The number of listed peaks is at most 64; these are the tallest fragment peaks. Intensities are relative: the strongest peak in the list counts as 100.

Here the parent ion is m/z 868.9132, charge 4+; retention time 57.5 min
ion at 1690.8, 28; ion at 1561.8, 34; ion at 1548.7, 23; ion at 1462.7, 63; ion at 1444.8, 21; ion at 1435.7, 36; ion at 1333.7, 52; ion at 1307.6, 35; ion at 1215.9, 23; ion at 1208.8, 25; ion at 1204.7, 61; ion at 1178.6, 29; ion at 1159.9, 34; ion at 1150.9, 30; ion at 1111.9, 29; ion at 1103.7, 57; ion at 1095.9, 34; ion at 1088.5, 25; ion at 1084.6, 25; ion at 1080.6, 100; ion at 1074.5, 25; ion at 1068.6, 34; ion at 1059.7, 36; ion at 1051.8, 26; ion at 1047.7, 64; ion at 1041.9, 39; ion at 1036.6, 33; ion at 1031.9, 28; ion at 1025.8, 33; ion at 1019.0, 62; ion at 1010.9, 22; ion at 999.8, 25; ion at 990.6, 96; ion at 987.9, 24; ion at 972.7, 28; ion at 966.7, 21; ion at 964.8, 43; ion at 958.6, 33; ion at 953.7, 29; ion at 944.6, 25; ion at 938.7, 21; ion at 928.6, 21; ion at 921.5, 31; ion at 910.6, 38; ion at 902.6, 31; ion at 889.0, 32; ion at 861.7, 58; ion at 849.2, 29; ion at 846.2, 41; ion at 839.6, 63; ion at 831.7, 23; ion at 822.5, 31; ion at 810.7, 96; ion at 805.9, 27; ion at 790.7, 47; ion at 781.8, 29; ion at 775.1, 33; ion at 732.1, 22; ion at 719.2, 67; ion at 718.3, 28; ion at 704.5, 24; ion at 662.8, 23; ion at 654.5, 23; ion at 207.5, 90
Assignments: 732.1 (y13^2+) | 781.8 (y14^2+) | 790.7 (y7) | 846.2 (y15^2+) | 861.7 (y8) | 902.6 (y16^2+) | 964.8 (y25^3+) | 966.7 (y17^2+) | 990.6 (y9) | 1019.0 (y26^3+) | 1080.6 (y28^3+) | 1095.9 (y19^2+) | 1103.7 (y10) | 1159.9 (y20^2+) | 1204.7 (y11) | 1333.7 (y12) | 1444.8 (y13-18) | 1462.7 (y13) | 1561.8 (y14) | 1690.8 (y15)
Best match: SFPSYYSSHVQEEQIEVEETIEASKVEEAK - confident, 99%
PTMs: none | Formula: C152H230N36O57 | Monoisotopic mass: 3471.6206 Da | Precursor mass error: +0.9 ppm | Bond coverage: 16 of 29 | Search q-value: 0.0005 | Source protein: Neurofilament light polypeptide (NEFL, A0ABM5EP57) | Species: Pogona vitticeps

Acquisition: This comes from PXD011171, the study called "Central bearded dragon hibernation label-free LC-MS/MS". Species: Pogona vitticeps. The enzyme used for digestion was trypsin. The instrument used was Orbitrap Fusion Lumos. The fragment scans are low resolution (about ±0.5 m/z).